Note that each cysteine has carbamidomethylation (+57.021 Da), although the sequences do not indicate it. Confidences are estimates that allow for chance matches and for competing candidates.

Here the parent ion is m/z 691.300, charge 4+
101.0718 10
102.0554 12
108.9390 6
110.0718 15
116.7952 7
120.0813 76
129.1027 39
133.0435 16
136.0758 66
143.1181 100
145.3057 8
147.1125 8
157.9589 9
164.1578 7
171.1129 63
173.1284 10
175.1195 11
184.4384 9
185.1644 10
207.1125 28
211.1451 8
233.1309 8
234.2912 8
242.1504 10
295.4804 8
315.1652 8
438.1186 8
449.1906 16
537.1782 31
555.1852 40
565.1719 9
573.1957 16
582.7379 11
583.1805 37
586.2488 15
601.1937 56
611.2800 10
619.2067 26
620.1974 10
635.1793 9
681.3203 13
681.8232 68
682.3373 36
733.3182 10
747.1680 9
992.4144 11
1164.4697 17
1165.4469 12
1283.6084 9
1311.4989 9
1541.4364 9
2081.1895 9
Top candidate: GLAYCETHYNQLFGDVCFHCNR as its M+1 isotope - highly likely, 90%
Mods: only the fixed ones
Formula: C119H169N35O36S3
Calculated monoisotopic mass: 2760.1632 Da
Bonds covered: 8 of 21
From protein: LIM and senescent cell antigen-like-containing domain protein 1 (LIMS1, P48059)
Protein positions: 236-257
Precursor neutral mass: 2761.171 Da (M+1 peak)
Fragment assignments: immonium Q = 101.0718, immonium E = 102.0554, immonium H = 110.0718, immonium F = 120.0813, immonium C(cam) = 133.0435, immonium Y = 136.0758, a2 = 143.1181, b2 = 171.1129, y1 = 175.1195, b3 = 242.1504, y3 = 449.1906, y9^2 = 582.7379, y4 = 586.2488, y5 = 733.3182, y7 = 992.4144, y9 = 1164.4697

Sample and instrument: The analysed material came from Homo sapiens. Recorded for this sample: material: peripheral blood mononuclear cells; treatment: inflammatory stimulation plus dexamethasone; extract: nuclear proteins; method: Q Exactive LC-MS/MS. Digestion was done with trypsin. Fragmentation | HCD.